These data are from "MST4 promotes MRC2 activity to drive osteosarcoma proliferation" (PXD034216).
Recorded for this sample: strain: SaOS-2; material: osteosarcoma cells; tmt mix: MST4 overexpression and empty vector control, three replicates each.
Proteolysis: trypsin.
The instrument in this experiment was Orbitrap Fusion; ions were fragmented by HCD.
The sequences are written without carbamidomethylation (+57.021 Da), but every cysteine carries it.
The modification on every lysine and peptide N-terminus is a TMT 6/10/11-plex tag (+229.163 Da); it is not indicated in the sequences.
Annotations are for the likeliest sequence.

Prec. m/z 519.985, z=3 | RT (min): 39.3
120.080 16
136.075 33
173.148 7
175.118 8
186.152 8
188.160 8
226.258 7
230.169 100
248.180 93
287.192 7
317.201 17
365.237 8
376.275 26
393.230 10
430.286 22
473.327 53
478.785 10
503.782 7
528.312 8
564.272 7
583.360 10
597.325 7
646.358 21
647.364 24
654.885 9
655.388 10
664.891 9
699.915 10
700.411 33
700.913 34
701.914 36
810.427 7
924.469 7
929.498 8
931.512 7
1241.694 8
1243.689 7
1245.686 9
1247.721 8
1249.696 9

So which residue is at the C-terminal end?
That is lysine (K).

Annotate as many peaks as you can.
y1 (376.275), y2 (473.327), y6++ (583.360), b1 (393.230), b3 (597.325), a1 (365.237), F immonium (120.080), Y immonium (136.075), whole tag (230.169)

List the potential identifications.
- YFGMKPK: 0.95

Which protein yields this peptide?
Formin-1 (FMN1, Q68DA7), residues 1334 to 1340.